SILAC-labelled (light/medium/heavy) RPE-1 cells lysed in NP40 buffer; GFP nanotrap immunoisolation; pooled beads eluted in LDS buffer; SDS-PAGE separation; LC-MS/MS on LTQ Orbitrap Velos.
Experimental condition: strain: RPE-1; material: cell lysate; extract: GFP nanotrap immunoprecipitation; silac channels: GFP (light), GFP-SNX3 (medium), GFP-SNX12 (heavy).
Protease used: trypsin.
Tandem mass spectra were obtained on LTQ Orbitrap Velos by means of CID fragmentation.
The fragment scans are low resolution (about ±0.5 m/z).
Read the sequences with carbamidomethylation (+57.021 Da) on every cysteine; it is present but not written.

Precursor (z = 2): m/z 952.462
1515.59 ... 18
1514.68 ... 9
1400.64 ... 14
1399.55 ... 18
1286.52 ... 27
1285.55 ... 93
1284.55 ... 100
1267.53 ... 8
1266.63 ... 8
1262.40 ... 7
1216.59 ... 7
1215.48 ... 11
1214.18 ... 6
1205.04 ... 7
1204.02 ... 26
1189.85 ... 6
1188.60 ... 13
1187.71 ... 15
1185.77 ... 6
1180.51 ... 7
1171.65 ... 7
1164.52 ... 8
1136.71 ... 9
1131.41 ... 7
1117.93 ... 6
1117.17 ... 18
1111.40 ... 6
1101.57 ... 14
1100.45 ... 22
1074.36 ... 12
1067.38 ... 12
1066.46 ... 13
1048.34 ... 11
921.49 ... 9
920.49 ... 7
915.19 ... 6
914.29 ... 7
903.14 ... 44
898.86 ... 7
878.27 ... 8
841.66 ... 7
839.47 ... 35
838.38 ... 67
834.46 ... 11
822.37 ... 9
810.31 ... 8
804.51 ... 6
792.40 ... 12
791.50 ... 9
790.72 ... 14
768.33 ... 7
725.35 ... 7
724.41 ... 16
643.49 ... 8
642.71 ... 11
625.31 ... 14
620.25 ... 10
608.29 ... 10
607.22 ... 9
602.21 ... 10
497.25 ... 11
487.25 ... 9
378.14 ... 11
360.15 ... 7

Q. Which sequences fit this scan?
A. ELFDDPSYVNVQNLDK[Label:13C(6)15N(2)], 0.99

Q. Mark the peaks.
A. 487.25 b4-H2O, 497.25 y4, 602.21 b5-H2O, 607.22 y5-H2O, 608.29 y5-NH3, 620.25 b5, 625.31 y5, 642.71 y11++, 724.41 y6, 725.35 y6 isotope, 804.51 b7, 838.38 y7, 839.47 y7 isotope, 920.49 y8-NH3, 1048.34 b9-H2O, 1066.46 b9, 1100.45 y9, 1101.57 y9 isotope, 1180.51 b10, 1187.71 y10, 1188.60 y10 isotope, 1262.40 b11-NH3, 1266.63 y11-H2O, 1267.53 y11-H2O isotope, 1284.55 y11, 1285.55 y11 isotope, 1399.55 y12, 1400.64 y12 isotope, 1514.68 y13